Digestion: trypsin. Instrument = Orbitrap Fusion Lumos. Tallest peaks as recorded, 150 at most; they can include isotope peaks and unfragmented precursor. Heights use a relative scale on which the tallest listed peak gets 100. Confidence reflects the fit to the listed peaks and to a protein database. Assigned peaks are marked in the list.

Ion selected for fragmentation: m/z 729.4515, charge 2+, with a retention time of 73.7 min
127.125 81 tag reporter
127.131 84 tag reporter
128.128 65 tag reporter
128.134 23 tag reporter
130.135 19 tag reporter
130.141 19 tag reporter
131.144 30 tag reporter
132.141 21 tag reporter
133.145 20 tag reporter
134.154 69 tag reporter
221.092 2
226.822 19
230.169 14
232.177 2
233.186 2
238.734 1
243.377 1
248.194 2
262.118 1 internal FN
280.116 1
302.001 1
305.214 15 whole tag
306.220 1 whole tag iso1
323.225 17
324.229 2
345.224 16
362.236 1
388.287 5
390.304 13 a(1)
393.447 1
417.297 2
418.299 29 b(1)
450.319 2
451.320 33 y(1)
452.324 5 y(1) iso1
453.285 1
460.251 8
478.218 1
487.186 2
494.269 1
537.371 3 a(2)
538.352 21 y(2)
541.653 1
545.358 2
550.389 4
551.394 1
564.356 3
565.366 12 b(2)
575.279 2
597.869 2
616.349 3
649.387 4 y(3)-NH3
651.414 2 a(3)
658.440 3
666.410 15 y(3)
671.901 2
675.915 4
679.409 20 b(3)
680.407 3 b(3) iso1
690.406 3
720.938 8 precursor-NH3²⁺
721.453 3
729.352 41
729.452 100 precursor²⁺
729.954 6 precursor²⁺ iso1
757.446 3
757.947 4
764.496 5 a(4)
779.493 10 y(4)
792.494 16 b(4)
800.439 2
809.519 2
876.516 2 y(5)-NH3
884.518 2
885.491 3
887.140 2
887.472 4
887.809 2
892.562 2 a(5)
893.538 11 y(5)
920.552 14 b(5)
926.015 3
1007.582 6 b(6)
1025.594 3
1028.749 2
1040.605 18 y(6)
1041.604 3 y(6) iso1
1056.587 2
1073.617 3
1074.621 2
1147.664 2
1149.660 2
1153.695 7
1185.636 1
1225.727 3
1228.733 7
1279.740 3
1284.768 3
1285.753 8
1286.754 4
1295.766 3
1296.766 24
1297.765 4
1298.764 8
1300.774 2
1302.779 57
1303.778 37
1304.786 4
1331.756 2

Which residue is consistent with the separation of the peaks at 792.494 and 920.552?
The step is 128.058; glutamine (Q) has residue mass 128.059 and matches it.

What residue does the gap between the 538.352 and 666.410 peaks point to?
The spacing comes out at 128.058. That corresponds to glutamine (Q), residue mass 128.059.

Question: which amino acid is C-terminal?
It is lysine (K).

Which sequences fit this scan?
[+304.2071]-LFNLQSK[+304.2071] 0.99